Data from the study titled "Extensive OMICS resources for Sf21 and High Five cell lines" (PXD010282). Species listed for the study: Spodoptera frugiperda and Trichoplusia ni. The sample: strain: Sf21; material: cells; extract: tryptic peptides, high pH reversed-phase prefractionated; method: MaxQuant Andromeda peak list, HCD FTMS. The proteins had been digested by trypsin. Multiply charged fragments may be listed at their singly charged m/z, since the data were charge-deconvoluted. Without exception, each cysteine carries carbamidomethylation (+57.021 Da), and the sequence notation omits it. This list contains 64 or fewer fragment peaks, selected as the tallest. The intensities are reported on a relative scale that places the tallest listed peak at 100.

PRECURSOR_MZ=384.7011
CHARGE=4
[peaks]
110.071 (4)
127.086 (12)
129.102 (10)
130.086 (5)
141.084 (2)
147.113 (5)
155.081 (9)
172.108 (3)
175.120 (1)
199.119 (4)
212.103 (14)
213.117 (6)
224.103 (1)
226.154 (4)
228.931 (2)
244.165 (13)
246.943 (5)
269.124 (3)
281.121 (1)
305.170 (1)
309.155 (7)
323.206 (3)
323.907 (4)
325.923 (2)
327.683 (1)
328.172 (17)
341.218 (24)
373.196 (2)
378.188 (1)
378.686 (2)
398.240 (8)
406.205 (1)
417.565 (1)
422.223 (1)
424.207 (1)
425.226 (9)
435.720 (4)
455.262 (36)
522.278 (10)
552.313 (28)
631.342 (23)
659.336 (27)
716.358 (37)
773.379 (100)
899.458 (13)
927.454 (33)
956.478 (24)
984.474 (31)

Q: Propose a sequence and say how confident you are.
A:
1) RGGGPPHGGPGGPGGPPK [very strong, 99%]

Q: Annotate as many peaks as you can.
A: H immonium 110.071; internal GP-CO 127.086; y1-H2O 129.102; y1-NH3 130.086; y1 147.113; internal GP 155.081; internal GGP 212.103; b5++ 213.117; y2-H2O 226.154; y2 244.165; internal GGGP 269.124; y7++ 305.170; internal GGPP 309.155; y3-H2O 323.206; b4 328.172; y3 341.218; b9-H2O++ 378.188; y4 398.240; internal PGGPP 406.205; b5 425.226; b10++ 435.720; y5 455.262; b6 522.278; y6 552.313; a7 631.342; b7 659.336; b8 716.358; b9 773.379; a11 899.458; b11 927.454; a12 956.478; b12 984.474

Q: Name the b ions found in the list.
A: b4, b5, b6, b7, b8, b9, b10, b11 and b12.

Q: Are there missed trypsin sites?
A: Cleavage did not occur after R1; the total is 1.

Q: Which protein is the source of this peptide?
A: SFRICE_019299 (SFRICE_019299, A0A2H1VAM5, Spodoptera frugiperda), residues 191 to 208; number of other genes with the same peptide: 1.

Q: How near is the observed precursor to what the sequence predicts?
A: Error in ppm: 0.0 (calculated m/z 384.7011).